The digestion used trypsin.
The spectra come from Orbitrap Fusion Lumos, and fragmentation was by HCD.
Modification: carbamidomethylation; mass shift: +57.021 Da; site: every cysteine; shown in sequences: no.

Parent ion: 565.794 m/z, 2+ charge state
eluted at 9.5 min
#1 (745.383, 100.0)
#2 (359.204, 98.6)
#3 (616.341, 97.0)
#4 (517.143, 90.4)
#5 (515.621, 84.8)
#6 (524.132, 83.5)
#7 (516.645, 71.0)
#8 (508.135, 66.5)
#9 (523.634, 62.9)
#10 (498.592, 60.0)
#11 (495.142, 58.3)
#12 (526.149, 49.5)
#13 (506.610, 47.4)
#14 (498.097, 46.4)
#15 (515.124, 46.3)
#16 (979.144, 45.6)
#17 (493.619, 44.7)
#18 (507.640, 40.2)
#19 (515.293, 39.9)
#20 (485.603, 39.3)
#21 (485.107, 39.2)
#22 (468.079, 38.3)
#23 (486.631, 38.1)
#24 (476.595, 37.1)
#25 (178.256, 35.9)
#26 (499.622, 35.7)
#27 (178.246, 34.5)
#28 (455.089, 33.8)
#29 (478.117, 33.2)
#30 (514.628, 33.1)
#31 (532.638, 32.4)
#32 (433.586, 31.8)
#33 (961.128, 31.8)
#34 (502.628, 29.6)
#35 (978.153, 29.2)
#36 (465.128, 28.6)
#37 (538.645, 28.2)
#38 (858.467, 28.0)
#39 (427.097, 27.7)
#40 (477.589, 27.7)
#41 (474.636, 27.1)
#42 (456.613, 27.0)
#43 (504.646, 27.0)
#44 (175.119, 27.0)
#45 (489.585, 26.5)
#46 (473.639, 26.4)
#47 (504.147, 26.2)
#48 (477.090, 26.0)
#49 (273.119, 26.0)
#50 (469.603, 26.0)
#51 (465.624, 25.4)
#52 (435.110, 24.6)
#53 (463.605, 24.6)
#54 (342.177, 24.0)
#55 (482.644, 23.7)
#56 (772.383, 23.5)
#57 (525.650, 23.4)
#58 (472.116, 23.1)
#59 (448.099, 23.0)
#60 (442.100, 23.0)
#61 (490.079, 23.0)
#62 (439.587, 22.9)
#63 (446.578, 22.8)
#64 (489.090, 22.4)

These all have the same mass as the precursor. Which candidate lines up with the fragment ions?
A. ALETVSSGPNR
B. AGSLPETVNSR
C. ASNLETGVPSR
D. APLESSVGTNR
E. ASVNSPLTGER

ASNLETGVPSR, listed as C.

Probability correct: 99%
Fragment annotation:
175.12  y(1) +R
359.20  y(3) +PS
515.29  y(5) +GV
616.34  y(6) +T
745.38  y(7) +E
858.47  y(8) +L
273.12  b(3) +ASN
772.38  b(8)
342.18  y(3)-NH3